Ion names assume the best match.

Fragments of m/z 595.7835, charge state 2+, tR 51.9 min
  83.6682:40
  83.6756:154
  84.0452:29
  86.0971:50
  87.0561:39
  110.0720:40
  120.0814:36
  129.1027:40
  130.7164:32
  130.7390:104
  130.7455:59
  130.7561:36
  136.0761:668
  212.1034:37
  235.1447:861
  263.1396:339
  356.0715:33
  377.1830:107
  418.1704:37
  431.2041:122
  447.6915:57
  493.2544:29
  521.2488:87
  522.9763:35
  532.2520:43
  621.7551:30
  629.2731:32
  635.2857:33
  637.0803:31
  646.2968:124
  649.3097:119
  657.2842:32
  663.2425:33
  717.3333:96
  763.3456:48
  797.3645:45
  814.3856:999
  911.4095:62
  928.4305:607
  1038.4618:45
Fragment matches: 431.2041 [y3], 532.2520 [y4], 646.2968 [y5], 717.3333 [y6], 814.3856 [y7], 928.4305 [y8], 263.1396 [b2], 377.1830 [b3], 629.2731 [y5-17], 797.3645 [y7-17], 911.4095 [y8-17], 235.1447 [a2], 212.1034 [int(NP)], 521.2488 [int(PANTH)], 649.3097 [int(PANTHQ)], 84.0452 [imm Q-17], 87.0561 [imm N], 110.0720 [imm H], 120.0814 [imm F], 136.0761 [imm Y]
Candidate: YVNPANTHQF
Probability: 0.99
Chemical formula: C54H75N15O16
Calculated mass: 1189.5516 Da
Share of listed intensity explained: 82%
Bond coverage: 6 of 9
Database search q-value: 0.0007
Organism: Homo sapiens
Precursor neutral mass: 1189.552 Da
Residues whose order the peaks leave open: Y1-V2, H8-F10

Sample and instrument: Source organism: Homo sapiens. Recorded for this sample: material: xenograft tumor from NSG mouse; clinical group: acute myeloid leukemia; extract: MHC class I peptides. Peptides analyzed as is, no protease digest. These spectra were measured on Q Exactive HF.